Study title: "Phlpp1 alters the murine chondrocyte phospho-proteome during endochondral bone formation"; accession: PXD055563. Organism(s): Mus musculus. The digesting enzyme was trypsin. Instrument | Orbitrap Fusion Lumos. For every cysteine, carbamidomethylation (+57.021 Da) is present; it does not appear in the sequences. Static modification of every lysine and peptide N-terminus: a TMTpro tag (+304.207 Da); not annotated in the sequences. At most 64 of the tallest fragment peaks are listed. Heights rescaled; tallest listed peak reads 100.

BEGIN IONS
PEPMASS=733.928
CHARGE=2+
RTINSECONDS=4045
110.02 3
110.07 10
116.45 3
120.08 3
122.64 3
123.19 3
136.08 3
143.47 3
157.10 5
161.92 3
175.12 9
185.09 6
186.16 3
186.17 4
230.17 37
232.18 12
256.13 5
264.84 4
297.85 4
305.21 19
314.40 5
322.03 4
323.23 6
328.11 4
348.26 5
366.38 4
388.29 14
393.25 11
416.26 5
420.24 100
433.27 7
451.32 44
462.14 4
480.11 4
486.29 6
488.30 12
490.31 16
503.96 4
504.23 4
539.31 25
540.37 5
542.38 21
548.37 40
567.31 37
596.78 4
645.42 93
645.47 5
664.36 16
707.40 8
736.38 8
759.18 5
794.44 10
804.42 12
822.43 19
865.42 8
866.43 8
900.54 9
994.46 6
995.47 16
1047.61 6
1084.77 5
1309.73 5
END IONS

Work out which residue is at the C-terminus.
K, lysine.

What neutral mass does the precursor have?
Neutral mass: 1465.841 Da; formula: (m/z − 1.00728) × 2.

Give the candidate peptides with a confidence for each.
DFPASPPK 0.99

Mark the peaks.
* 420.24 = b1
* 645.42 = y3
* 451.32 = y1
* 548.37 = y2
* 567.31 = b2
* 539.31 = a2
* 822.43 = b5
* 305.21 = intact tag
* 664.36 = b3
* 804.42 = b5-H2O
* 794.44 = a5
* 900.54 = y6
* 185.09 = SP internal
* 1047.61 = y7
* 157.10 = SP-CO internal
* 256.13 = PAS internal
* 120.08 = imm(F)